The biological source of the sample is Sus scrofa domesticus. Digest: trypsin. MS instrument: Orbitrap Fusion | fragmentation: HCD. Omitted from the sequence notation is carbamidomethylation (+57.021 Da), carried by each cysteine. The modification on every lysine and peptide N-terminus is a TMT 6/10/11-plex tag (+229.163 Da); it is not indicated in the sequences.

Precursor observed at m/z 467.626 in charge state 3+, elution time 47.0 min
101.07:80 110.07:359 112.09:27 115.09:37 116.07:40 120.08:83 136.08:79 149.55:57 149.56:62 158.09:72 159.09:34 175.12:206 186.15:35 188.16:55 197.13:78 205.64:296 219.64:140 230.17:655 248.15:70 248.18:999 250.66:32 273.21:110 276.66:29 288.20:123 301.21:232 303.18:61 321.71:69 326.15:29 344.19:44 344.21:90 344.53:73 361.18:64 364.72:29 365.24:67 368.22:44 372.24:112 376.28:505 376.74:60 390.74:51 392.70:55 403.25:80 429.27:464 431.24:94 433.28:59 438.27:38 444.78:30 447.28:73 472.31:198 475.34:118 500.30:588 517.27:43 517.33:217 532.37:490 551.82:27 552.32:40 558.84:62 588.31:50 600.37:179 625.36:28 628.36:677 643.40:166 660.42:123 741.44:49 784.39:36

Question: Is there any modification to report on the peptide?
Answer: Negative.

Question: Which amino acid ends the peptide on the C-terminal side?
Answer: Lysine (K)

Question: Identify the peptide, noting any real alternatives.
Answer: AAGAQIQGVK (99%)

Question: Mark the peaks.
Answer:
b5: 628.36
cleaved tag: 230.17
b4: 500.30
y1: 376.28
y3: 532.37
b3: 429.27
b1: 301.21
a4: 472.31
a5: 600.37
y4-NH3: 643.40
y4: 660.42
y2: 475.34
b2: 372.24
a1: 273.21
imm Q: 101.07
b6: 741.44